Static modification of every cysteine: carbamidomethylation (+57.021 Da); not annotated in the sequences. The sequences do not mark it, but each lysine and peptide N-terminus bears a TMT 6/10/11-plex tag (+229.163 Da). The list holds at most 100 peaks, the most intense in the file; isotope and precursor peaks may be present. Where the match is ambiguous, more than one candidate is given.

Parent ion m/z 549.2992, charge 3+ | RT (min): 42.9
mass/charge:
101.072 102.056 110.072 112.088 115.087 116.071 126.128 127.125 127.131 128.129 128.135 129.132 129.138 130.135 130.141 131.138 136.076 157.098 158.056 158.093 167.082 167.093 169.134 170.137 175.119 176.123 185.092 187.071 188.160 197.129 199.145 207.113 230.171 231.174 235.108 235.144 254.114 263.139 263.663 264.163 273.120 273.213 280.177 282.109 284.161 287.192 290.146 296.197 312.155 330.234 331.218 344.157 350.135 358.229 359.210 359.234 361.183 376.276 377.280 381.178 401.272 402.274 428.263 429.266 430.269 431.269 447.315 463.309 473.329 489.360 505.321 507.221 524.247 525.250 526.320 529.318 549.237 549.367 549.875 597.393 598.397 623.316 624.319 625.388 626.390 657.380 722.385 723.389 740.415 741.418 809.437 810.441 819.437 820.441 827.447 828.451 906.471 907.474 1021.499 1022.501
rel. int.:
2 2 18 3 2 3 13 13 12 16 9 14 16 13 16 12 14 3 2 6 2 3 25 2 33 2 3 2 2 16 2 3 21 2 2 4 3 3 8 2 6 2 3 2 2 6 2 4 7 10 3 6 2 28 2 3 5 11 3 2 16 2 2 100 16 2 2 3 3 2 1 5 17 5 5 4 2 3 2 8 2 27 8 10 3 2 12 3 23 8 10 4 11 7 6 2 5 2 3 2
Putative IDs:
1. GAAPVDSPVVYADR	confident
PTMs: only the fixed ones
Chemical formula: C70[13C]4H117N18[15N]O23
Theoretical neutral mass: 1644.8674 Da
Error: +5.1 ppm
Intensity explained: 88%
Bond coverage: 13 of 13
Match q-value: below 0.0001
Source protein: LIM and cysteine-rich domains protein 1 (Lmcd1, Q8VEE1)
Protein's organism: Mus musculus
Neutral mass: 1644.876 Da
Peak assignments: 175.119 -> y1, 290.146 -> y2, 361.183 -> y3, 524.247 -> y4, 623.316 -> y5, 722.385 -> y6, 819.437 -> y7, 906.471 -> y8, 1021.499 -> y9, 287.192 -> b1, 358.229 -> b2, 429.266 -> b3, 526.320 -> b4, 625.388 -> b5, 740.415 -> b6, 827.447 -> b7, 158.093 -> y1-NH3, 273.120 -> y2-NH3, 344.157 -> y3-NH3, 507.221 -> y4-NH3, 254.114 -> y4-NH3^2, 809.437 -> b7-H2O, 330.234 -> a2, 401.272 -> a3, 597.393 -> a5, 157.098 -> int SP-CO, 167.082 -> int SP-H2O, 169.134 -> int PV-CO, 185.092 -> int SP, 187.071 -> int AD, 197.129 -> int PV, 199.145 -> int VV, 207.113 -> int YA-CO, 235.108 -> int YA, 235.144 -> int VY-CO, 263.139 -> int VY, 284.161 -> int SPV, 296.197 -> int PVV, 312.155 -> int PVD, 350.135 -> int YAD, 112.088 -> imm R-NH3, 136.076 -> imm Y, 230.171 -> whole tag, 126.128 -> reporter, 127.125 -> reporter, 127.131 -> reporter, 128.129 -> reporter, 128.135 -> reporter, 129.132 -> reporter, 129.138 -> reporter, 130.135 -> reporter, 130.141 -> reporter, 131.138 -> reporter, 170.137 -> int PV-CO+i, 176.123 -> y1+i, 231.174 -> whole tag+i, 359.234 -> b2+i, 402.274 -> a3+i, 430.269 -> b3+i, 431.269 -> b3+2i, 525.250 -> y4+i, 598.397 -> a5+i, 624.319 -> y5+i, 626.390 -> b5+i, 723.389 -> y6+i, 741.418 -> b6+i, 810.441 -> b7-H2O+i, 820.441 -> y7+i, 828.451 -> b7+i, 907.474 -> y8+i, 1022.501 -> y9+i

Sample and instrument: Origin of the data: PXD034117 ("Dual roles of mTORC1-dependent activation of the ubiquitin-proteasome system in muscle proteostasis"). This sample is of Mus musculus origin. The sample: material: skeletal muscle. The digesting enzyme was trypsin. MS used: Q Exactive HF.